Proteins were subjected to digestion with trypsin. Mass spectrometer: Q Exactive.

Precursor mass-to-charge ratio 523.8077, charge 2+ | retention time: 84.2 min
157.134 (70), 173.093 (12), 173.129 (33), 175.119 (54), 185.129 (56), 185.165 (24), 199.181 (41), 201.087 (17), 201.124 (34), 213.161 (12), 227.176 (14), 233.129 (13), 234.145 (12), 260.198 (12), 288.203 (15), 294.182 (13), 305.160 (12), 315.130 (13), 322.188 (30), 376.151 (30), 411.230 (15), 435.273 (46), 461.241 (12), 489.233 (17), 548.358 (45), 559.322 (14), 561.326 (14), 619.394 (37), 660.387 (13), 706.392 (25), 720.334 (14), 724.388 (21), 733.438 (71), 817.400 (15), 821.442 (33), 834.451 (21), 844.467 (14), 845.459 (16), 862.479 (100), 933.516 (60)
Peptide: LAENALLFR, probability 0.99
Mods: none | Molecular formula: C48H79N13O13 | Calculated mass: 1045.5920 Da | Mass error: +8.4 ppm | Share of listed intensity explained: 63% | Backbone bonds with an ion: 8 of 8 | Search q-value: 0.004 | Measured neutral mass: 1045.601 Da
Peak assignments: {"157.134": "a(2)", "173.093": "int. AE-CO", "175.119": "y(1)", "185.129": "b(2)", "199.181": "int. LL-CO", "201.087": "int. AE", "227.176": "int. LL", "305.160": "y(2)-NH3", "315.130": "int. AEN", "322.188": "y(2)", "435.273": "y(3)", "548.358": "y(4)", "619.394": "y(5)", "733.438": "y(6)", "844.467": "y(7)-H2O", "845.459": "y(7)-NH3", "862.479": "y(7)", "933.516": "y(8)"}